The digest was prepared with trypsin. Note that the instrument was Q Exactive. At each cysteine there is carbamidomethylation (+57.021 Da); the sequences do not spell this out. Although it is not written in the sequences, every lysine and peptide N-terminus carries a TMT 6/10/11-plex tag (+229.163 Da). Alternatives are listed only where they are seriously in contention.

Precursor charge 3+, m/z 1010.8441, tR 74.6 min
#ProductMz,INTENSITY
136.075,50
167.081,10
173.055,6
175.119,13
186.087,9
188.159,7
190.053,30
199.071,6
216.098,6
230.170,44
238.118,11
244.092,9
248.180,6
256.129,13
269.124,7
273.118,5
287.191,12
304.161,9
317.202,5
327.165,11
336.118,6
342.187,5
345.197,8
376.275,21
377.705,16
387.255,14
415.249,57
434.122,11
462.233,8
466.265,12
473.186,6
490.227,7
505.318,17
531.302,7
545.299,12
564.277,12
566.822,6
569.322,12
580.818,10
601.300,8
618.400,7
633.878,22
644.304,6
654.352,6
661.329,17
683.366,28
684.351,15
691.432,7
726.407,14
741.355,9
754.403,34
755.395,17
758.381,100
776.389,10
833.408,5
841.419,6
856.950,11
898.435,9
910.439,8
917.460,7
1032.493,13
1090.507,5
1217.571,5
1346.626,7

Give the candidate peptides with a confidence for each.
{"DNKDSAAFEDNEVQDEFLEK": 0.99}

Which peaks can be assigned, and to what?
230.170 is intact tag, 376.275 is y1, 505.318 is y2, 466.265 is b4(2+), 545.299 is b6(2+), 580.818 is b7(2+), 776.389 is b10(2+), 345.197 is b1, 618.400 is y3, 654.352 is b8(2+), 833.408 is b11(2+), 317.202 is a1

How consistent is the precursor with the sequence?
Calculated m/z: 1010.8431; error: +1.0 ppm.

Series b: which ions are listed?
b1, b4, b6, b7, b8, b10 and b11.

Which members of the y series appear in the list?
y1, y2 and y3.

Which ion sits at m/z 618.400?
m/z 618.400 is identified as y3, representing the last 3 residues (LEK), charge 1+.